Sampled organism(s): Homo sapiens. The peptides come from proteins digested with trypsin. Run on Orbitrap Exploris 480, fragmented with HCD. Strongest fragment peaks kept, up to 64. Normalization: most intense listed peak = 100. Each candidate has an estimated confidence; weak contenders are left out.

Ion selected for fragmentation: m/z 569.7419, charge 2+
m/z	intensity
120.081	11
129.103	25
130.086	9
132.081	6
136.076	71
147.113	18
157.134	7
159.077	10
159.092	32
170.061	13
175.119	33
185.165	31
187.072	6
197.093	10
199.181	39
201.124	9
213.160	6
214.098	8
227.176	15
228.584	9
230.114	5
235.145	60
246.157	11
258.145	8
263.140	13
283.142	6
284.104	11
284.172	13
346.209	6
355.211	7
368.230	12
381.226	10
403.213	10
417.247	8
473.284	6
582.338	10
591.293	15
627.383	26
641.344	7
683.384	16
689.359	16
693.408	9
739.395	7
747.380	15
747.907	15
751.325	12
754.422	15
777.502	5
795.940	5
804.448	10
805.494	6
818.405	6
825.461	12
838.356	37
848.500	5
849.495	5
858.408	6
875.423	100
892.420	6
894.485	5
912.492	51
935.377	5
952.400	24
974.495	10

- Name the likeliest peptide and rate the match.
  WNSC(+57.02)STPMR [very strong]

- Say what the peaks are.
  175.119: y1+; 403.213: y3+; 591.293: y5+; 751.325: y6+; 838.356: y7+; 952.400: y8+; 935.377: y8-NH3+; 284.104: b2-NH3+; 159.092: immonium W

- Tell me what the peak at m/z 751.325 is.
  The signal at m/z 751.325 corresponds to y6+, namely the last 6 residues (CSTPMR), charge 1+.

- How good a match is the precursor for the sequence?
  The calculated m/z equals 569.7421; accordingly, the error equals -0.3 ppm.